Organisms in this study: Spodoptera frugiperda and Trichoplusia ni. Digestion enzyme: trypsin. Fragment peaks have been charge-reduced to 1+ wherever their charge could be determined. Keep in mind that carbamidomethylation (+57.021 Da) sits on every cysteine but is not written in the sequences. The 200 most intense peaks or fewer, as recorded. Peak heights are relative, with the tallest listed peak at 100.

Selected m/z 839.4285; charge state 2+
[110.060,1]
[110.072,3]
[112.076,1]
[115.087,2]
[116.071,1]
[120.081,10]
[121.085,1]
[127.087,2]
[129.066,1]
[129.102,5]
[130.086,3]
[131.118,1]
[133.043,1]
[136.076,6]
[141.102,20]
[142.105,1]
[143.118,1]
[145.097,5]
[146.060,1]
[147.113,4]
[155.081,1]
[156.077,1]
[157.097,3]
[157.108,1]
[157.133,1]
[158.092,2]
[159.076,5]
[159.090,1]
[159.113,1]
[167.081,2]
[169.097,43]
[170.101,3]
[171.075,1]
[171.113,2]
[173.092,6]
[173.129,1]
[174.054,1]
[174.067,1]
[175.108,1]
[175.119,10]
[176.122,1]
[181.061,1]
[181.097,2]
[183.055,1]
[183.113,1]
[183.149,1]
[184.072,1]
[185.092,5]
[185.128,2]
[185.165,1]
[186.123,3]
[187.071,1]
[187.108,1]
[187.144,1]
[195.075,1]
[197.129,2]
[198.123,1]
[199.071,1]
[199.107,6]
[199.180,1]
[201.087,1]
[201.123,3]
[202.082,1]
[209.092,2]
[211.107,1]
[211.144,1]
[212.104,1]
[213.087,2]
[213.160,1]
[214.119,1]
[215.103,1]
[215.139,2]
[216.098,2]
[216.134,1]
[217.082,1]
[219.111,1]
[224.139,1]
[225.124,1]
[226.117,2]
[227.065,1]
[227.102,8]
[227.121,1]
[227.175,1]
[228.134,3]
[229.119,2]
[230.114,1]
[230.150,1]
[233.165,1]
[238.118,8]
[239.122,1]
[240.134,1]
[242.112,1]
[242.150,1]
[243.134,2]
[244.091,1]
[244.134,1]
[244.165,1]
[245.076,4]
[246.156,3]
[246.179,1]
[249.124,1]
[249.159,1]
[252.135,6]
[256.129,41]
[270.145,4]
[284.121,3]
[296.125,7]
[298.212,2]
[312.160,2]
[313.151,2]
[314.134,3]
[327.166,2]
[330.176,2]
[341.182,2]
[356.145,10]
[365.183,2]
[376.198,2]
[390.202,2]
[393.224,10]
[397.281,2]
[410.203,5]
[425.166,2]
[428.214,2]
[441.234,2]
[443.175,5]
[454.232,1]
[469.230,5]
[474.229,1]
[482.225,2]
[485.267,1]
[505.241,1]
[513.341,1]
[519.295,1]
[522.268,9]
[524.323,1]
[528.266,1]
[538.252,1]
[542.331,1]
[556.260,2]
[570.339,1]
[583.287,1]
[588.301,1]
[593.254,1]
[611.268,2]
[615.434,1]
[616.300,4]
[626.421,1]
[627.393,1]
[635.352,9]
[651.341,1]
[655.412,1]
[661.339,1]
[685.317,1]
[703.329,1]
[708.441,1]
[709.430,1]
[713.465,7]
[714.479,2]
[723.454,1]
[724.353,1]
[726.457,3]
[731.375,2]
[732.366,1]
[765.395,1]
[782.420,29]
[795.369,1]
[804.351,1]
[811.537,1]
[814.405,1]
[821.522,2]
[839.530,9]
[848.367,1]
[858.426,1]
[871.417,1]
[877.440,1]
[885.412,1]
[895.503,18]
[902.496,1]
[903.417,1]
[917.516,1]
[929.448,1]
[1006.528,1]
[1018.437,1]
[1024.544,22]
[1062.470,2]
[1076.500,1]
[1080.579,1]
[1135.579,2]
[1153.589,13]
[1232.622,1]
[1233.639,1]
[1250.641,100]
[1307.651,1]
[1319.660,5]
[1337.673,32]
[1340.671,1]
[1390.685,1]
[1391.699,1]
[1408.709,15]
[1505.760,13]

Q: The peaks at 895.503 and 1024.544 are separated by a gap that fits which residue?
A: The separation is 129.041, consistent with glutamate (E) at residue mass 129.043.

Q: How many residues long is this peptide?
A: 15 residues.

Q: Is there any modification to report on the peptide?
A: No, nothing to report.

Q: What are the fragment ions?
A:
y1+ +R: 175.119
y2+ +A: 246.156
y3+ +F: 393.224
y4+ +E: 522.268
y5+ +I: 635.352
y6+ +F: 782.420
y7+ +I: 895.503
y8+ +E: 1024.544
y9+ +E: 1153.589
y10+ +P: 1250.641
y11+ +S: 1337.673
y12+ +A: 1408.709
y13+ +P: 1505.760
b2+ +AT: 173.092
b3+ +P: 270.145
b4+ +A: 341.182
b5+ +S: 428.214
y1-H2O+: 157.108
y1-NH3+: 158.092
y3-NH3+: 376.198
y4-NH3+: 505.241
y6-NH3+: 765.395
y8-H2O+: 1006.528
y9-H2O+: 1135.579
y10-H2O+: 1232.622
y11-H2O+: 1319.660
b2-H2O+: 155.081
b3-H2O+: 252.135
b5-H2O+: 410.203
a2+: 145.097
a3+: 242.150
int. PA-CO: 141.102
int. SP-CO: 157.097
int. AS: 159.076
int. SP-H2O: 167.081
int. PA: 169.097
int. TP-CO: 171.113
int. TP-H2O: 181.097
int. SP: 185.092
int. TP: 199.107
int. PE-H2O: 209.092
int. EI-CO: 215.139
int. FA: 219.111
int. EI-H2O: 225.124
int. PE: 227.102
int. PAS-H2O: 238.118
int. EI: 243.134
int. PAS: 256.129
int. SPE-H2O: 296.125
int. SPE: 314.134
int. PEE: 356.145
int. EIF: 390.202
int. SPEE: 443.175
int. PEEI: 469.230
int. PASPE: 482.225
int. PASPEE: 611.268
int. PEEIF: 616.300
F immonium: 120.081
F immonium M+1: 121.085
int. PA-CO M+1: 142.105
int. PA M+1: 170.101
y1+ M+1: 176.122
int. PAS-H2O M+1: 239.122

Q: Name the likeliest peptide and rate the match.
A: ATPASPEEIFIEFAR (confident, 99%)